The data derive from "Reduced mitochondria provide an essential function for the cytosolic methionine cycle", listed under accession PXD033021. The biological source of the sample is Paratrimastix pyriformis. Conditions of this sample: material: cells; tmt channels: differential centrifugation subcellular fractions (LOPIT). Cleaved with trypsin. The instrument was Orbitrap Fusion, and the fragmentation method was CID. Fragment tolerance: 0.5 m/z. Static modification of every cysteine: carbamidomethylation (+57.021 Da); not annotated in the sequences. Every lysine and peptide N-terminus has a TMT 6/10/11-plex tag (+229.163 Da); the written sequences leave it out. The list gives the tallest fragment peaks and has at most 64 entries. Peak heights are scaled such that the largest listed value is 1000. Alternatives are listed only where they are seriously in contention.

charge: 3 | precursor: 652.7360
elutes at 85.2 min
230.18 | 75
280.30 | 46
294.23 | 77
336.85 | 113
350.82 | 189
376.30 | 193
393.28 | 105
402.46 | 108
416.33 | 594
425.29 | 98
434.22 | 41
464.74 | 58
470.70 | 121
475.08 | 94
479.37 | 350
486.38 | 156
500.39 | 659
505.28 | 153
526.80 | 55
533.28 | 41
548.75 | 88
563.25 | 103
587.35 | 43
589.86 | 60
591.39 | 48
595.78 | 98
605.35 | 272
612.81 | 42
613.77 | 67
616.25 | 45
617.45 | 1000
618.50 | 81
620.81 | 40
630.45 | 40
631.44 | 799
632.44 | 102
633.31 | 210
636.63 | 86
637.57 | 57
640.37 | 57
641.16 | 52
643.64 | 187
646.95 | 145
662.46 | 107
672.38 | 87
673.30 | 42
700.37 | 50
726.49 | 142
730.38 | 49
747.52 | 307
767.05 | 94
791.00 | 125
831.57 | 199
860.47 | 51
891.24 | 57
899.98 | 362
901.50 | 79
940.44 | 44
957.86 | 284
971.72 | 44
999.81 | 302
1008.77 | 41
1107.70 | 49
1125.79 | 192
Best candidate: KLMPAPLNQEK
Chance of being right: 99%
Theoretical neutral mass: 1955.1846 Da; From protein: Calnexin 1 (PAPYR_8154, A0ABQ8UFE8); Location: 150-160; Measured neutral mass: 1955.186 Da; Termini: one end was not made by the enzyme; Order not shown by the fragments: P4-A5
Fragment ions:
  294.23 b1++
  350.82 b2++
  376.30 y1
  416.33 b3++
  479.37 y6++
  500.39 b5++
  505.28 y2
  548.75 b6++
  563.25 y8++
  587.35 b1
  605.35 b7++
  633.31 y3
  646.95 precursor-H2O+++
  662.46 b8++
  700.37 b2
  726.49 b9++
  730.38 y4-NH3
  747.52 y4
  791.00 b10++
  831.57 b3
  860.47 y5
  957.86 y6
  999.81 b5
  1107.70 y8-H2O
  1125.79 y8